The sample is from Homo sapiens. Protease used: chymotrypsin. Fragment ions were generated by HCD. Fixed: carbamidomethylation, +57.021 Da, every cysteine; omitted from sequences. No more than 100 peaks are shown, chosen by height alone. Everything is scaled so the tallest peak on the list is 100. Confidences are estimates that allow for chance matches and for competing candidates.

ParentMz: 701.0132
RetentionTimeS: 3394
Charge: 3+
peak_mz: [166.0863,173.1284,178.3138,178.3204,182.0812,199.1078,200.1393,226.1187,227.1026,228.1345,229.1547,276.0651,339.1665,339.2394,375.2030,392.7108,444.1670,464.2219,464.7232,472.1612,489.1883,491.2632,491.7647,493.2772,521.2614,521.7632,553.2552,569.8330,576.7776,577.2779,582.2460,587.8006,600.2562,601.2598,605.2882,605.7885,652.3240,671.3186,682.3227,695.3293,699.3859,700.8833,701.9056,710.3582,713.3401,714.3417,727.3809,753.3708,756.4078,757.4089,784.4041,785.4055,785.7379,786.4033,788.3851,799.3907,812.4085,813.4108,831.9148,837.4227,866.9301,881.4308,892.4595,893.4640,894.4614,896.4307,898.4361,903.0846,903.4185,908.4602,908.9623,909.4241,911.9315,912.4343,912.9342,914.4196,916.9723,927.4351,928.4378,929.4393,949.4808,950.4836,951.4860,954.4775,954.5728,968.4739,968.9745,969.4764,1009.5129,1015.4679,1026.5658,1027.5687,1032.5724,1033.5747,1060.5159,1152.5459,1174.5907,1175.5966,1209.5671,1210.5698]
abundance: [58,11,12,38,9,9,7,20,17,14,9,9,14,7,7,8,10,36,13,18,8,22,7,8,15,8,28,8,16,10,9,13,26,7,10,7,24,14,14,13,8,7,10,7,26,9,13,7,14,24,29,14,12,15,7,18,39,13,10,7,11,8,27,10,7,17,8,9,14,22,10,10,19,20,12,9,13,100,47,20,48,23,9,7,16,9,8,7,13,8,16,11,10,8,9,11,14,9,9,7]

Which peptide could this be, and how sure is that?
SSCHKLVDPQGPLKDCIF (near certain)

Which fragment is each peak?
927.4351 b8; 166.0863 y1; 949.4808 y8; 928.4378 b8 iso1; 812.4085 b7; 464.2219 b8++; 892.4595 y7; 713.3401 b6; 600.2562 b5; 950.4836 y8 iso1; 912.4343 b16++ iso1; 226.1187 internal PQ; 929.4393 b8 iso2; 911.9315 b16++; 472.1612 b4; 576.7776 b10++; 1174.5907 y10; 682.3227 y5; 464.7232 b8++ iso1; 695.3293 prec-NH3+++; 587.8006 y10++; 727.3809 internal PLKDCI; 813.4108 b7 iso1; 912.9342 b16++ iso2; 1152.5459 b10; 605.2882 b11++; 444.1670 a4; 909.4241 b8-H2O; 893.4640 y7 iso1; 831.9148 b15++; 577.2779 b10++ iso1; 1175.5966 y10 iso1; 951.4860 y8 iso2; 1060.5159 y9-NH3; 1209.5671 b11; 276.0651 internal DC; 582.2460 b5-H2O; 714.3417 b6 iso1; 968.4739 b17++; 968.9745 b17++ iso1; 493.2772 internal PQGPL; 894.4614 y7 iso2; 1210.5698 b11 iso1; 339.2394 internal PLK; 710.3582 b13++; 969.4764 b17++ iso2; 605.7885 b11++ iso1; 601.2598 b5 iso1

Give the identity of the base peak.
The peak at m/z 927.4351 is assigned to b8, which represents the first 8 residues (SSCHKLVD), charge 1+.

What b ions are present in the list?
b4, b5, b6, b7, b8, b10, b11, b13, b15, b16 and b17.